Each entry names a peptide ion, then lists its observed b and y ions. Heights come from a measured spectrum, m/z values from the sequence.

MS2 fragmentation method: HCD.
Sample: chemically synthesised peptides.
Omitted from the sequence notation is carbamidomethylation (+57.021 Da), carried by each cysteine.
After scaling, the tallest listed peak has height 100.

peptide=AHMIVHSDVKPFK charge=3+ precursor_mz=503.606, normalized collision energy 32
[147.113:25.9](y1) [209.103:100.0](b2) [294.181:8.9](y2) [309.702:2.6](y5(2+)) [340.144:26.5](b3)
[345.181:15.8](b6(2+)) [367.216:1.2](y6(2+)) [388.697:5.4](b7(2+)) [391.234:48.3](y3) [410.732:5.6](y7(2+))
[446.211:11.2](b8(2+)) [453.228:18.3](b4) [479.261:33.5](y8(2+)) [495.745:3.3](b9(2+)) [519.329:8.1](y4)
[528.795:17.7](y9(2+)) [552.296:27.4](b5) [559.792:1.7](b10(2+)) [585.338:12.5](y10(2+)) [608.319:2.0](b11(2+))
[618.397:12.8](y5) [650.858:57.2](y11(2+)) [681.853:3.1](b12(2+)) [689.355:3.0](b6) [719.387:2.4](y12(2+))
[733.424:12.8](y6) [820.456:40.5](y7) [891.414:3.9](b8) [957.515:12.8](y8) [990.483:5.4](b9)
[1056.584:5.6](y9) [1118.578:2.0](b10) [1169.668:1.2](y10)

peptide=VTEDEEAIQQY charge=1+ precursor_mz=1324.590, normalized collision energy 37
[182.081:85.1](y1) [201.123:100.0](b2) [310.140:19.6](y2) [330.166:18.9](b3) [703.278:36.7](b6)
[774.315:30.3](b7)

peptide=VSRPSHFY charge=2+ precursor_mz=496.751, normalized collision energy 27
[182.081:10.0](y1) [329.150:38.3](y2) [332.680:61.2](b6(2+)) [343.209:6.7](b3) [406.214:53.6](b7(2+))
[447.217:3.6](y7(2+)) [466.208:2.7](y3) [527.294:4.8](b5) [650.293:5.5](y5) [664.353:100.0](b6)
[811.421:4.6](b7) [893.426:6.2](y7)

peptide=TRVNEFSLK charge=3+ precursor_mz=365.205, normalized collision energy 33
[147.113:100.0](y1) [258.156:33.2](b2) [260.197:32.5](y2) [347.229:48.8](y3) [357.224:14.0](b3)
[471.267:39.8](b4) [494.297:13.7](y4) [600.310:30.0](b5)

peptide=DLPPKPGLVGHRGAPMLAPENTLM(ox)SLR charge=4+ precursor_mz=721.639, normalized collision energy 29
[175.119:50.0](y1) [229.118:8.9](b2) [288.203:11.1](y2) [326.171:7.8](b3) [375.235:15.8](y3)
[522.270:15.5](y4) [538.774:100.0](y9(2+)) [541.964:7.9](b16(3+)) [556.317:5.2](b11(2+)) [574.292:9.4](y10(2+))
[634.367:7.7](b12(2+)) [635.354:20.1](y5) [656.336:13.7](y18(3+)) [689.359:17.1](y19(3+)) [698.396:51.6](b14(2+))
[736.402:18.0](y6) [778.412:6.5](y22(3+)) [812.443:60.5](b16(2+)) [850.445:35.0](y7) [868.985:44.9](b17(2+))
[885.812:7.3](y25(3+)) [904.504:82.1](b18(2+)) [923.507:7.9](y26(3+)) [979.488:20.6](y8) [984.001:7.8](y18(2+))
[1033.535:14.2](y19(2+)) [1074.573:7.0](b21(2+)) [1076.541:54.2](y9) [1147.578:9.1](y10)

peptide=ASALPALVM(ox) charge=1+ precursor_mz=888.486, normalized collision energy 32
[159.076:1.5](b2) [166.053:27.4](y1) [230.114:15.8](b3) [265.122:39.4](y2) [343.198:14.6](b4)
[378.206:16.4](y3) [440.250:12.3](b5) [449.243:3.8](y4) [511.287:23.6](b6) [546.296:100.0](y5)
[624.372:9.4](b7) [659.380:5.4](y6) [723.440:2.0](b8)

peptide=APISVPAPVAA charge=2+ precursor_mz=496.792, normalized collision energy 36
[161.092:67.8](y2) [169.097:28.7](b2) [282.181:13.4](b3) [357.213:12.1](y4) [369.213:17.5](b4)
[468.282:32.2](b5) [636.372:100.0](b7)